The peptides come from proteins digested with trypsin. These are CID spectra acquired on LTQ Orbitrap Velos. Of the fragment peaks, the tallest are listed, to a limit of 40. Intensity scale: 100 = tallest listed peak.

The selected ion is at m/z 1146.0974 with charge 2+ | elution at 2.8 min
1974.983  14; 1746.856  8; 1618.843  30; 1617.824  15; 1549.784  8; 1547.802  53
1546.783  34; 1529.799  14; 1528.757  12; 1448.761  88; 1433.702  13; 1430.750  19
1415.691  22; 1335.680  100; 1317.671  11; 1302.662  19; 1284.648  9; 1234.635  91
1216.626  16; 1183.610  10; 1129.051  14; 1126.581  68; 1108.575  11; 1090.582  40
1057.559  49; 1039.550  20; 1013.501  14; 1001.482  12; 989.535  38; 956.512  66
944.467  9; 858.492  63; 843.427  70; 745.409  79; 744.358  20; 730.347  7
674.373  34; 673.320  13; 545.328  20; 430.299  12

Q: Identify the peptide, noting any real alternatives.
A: AMLEDIAVLTSGTMIAEDLGLK
ID confidence: secure
Runners-up: nothing close

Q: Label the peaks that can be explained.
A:
430.299  y4
545.328  y5
673.320  b6
674.373  y6
744.358  b7
745.409  y7
843.427  b8
858.492  y8
956.512  b9
989.535  y9
1039.550  b10-H2O
1057.559  b10
1090.582  y10
1126.581  b11-H2O
1183.610  b12-H2O
1216.626  y12-H2O
1234.635  y12
1284.648  b13-H2O
1302.662  b13
1317.671  y13-H2O
1335.680  y13
1415.691  b14-H2O
1430.750  y14-H2O
1433.702  b14
1448.761  y14
1528.757  b15-H2O
1546.783  b15
1617.824  b16
1746.856  b17
1974.983  b19

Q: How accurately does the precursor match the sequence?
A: Against the calculated m/z of 1146.0973, the error is +0.1 ppm.